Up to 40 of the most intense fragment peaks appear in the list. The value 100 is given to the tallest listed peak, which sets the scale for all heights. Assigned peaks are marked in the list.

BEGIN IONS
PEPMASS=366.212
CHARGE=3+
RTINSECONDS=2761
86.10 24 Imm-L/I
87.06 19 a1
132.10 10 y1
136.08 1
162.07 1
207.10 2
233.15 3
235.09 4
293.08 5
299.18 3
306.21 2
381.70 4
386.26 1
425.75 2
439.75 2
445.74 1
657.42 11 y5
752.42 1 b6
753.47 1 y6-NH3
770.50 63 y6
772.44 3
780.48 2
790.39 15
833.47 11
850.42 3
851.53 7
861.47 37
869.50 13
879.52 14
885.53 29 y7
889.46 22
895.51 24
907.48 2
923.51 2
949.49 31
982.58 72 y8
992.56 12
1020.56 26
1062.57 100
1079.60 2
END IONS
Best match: NPDLRRNVL
Confidence: very strong
Next best: n/a
Modified residues: none
Chemical formula: C46H81N17O14
Bond coverage: 6 of 8
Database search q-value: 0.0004
Species: Homo sapiens
Precursor neutral mass: 1095.614 Da
Order not fixed by the main ion series: N7-V8

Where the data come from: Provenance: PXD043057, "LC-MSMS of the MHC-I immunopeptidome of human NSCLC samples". This sample is of Homo sapiens origin. Recorded for this sample: material: lung tumor tissue; clinical group: non-small cell lung carcinoma; extract: MHC class I immunoprecipitation (W6/32), eluted peptides. The experiment did not involve protease digestion of the sample. Instrument | orbitrap.